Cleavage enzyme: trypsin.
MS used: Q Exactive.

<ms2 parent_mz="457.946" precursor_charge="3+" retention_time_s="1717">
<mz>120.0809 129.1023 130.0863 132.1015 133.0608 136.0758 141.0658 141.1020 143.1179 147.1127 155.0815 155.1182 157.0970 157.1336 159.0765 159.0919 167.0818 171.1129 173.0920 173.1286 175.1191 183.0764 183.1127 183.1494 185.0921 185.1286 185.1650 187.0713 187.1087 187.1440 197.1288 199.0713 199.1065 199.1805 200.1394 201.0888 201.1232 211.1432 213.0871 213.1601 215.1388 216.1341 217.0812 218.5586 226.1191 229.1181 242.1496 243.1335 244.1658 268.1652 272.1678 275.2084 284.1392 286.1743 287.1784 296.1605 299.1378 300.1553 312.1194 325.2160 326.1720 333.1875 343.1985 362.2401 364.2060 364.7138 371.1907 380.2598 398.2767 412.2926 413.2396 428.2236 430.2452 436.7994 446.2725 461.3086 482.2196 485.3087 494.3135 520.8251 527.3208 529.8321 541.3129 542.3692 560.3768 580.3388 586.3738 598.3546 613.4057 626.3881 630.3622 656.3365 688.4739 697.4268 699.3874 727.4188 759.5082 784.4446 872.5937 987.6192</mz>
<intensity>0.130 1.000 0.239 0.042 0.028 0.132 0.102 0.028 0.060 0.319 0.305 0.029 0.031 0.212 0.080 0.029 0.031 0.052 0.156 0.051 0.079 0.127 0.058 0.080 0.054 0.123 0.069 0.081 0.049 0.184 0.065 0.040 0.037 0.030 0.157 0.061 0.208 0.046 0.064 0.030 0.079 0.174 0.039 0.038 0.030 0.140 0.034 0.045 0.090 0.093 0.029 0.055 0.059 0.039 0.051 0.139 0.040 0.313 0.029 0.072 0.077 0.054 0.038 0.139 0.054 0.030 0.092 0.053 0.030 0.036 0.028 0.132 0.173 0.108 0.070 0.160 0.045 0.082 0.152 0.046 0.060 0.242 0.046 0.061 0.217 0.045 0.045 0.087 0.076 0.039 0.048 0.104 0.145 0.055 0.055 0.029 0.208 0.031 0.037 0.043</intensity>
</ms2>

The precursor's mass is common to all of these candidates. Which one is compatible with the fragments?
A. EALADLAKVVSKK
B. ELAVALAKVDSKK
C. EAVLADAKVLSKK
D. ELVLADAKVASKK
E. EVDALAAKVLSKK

Final answer: A, EALADLAKVVSKK. The b and y ions that match come to 15 for A, 6 for B, 7 for C, 4 for D and 4 for E.

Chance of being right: 0.99
Interpreted peaks: 129.1023 y1-H2O, 130.0863 y1-NH3, 147.1127 y1, 173.0920 a2, 183.0764 b2-H2O, 201.0888 b2, 275.2084 y2, 286.1743 a3, 296.1605 b3-H2O, 300.1553 internal LAD, 362.2401 y3, 371.1907 internal ALAD, 380.2598 y7++, 398.2767 internal AKVV, 412.2926 internal LAKV, 413.2396 internal LADL, 436.7994 y8++, 461.3086 y4, 482.2196 b5-H2O, 485.3087 y9-H2O++, 494.3135 y9++, 520.8251 y10-H2O++, 529.8321 y10++, 542.3692 y5-H2O, 560.3768 y5, 586.3738 y11++, 688.4739 y6, 759.5082 y7, 872.5937 y8, 987.6192 y9